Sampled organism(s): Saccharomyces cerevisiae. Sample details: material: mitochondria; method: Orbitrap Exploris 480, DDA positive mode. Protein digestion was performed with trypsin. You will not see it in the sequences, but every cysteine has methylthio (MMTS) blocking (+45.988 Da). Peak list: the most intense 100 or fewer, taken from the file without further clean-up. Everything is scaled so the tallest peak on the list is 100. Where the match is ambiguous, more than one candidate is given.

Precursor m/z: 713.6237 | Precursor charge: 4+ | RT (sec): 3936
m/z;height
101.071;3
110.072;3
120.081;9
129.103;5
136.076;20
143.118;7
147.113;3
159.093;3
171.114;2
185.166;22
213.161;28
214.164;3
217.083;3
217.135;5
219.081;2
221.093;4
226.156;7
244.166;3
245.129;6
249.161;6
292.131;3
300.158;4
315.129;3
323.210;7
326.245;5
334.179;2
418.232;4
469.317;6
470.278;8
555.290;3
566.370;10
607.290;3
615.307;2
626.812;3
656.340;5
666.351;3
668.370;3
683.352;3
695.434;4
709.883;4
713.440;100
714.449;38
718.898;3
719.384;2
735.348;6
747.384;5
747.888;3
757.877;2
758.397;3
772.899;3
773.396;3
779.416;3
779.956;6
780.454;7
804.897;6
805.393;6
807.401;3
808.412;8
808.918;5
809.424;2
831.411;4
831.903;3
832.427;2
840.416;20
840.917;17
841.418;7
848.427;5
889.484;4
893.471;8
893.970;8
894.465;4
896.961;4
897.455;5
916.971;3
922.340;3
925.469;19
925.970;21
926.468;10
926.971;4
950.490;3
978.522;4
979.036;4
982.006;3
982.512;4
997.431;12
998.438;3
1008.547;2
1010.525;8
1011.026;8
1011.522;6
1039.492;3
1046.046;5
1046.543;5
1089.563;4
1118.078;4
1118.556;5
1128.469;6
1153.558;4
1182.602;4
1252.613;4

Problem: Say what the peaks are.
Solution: 147.113 y1 +K | 418.232 y4 +GVD | 555.290 y5 +H | 656.340 y6 +T | 1039.492 y9 +HM[+15.9949]V | 1153.558 y10 +N | 1252.613 y11 +V | 626.812 y11^2 | 683.352 y12^2 +I | 747.384 y13^2 +Q | 804.897 y14^2 +D | 840.416 y15^2 +A | 896.961 y16^2 +I | 925.469 y17^2 +G | 982.006 y18^2 +L | 1010.525 y19^2 +G | 1046.046 y20^2 +A | 1089.563 y21^2 +S | 1118.078 y22^2 +G | 213.161 b2 +VL | 326.245 b3 +I | 889.484 b10 | 129.103 y1-18 | 772.899 y14-64^2 | 808.412 y15-64^2 | 831.411 y15-18^2 | 831.903 y15-17^2 | 893.471 y17-64^2 | 978.522 y19-64^2 | 185.166 a2 | 143.118 GL-28 internal | 171.114 GL internal | 221.093 YG internal | 292.131 YGA internal | 315.129 ADQ internal | 334.179 IYG internal | 101.071 Imm-Q | 110.072 Imm-H | 136.076 Imm-Y | 214.164 b2 iso1 | 747.888 y13^2 iso1 | 773.396 y14-64^2 iso1 | 805.393 y14^2 iso1 | 808.918 y15-64^2 iso1 | 809.424 y15-64^2 iso2 | 840.917 y15^2 iso1 | 841.418 y15^2 iso2 | 893.970 y17-64^2 iso1 | 894.465 y17-64^2 iso2 | 925.970 y17^2 iso1 | 926.468 y17^2 iso2 | 926.971 y17^2 iso3 | 982.512 y18^2 iso1 | 1011.026 y19^2 iso1 | 1011.522 y19^2 iso2 | 1046.543 y20^2 iso1

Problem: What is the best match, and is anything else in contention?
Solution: {"VLIYGAGSAGLGIADQIVNHM[+15.9949]VTHGVDK": "99%"}
Probable co-eluting peptide: ADIMCLQEMTAR (2+), giving 300.158 b3 | 607.290 y5 | 735.348 y6 | 997.431 y8 | 1128.469 y9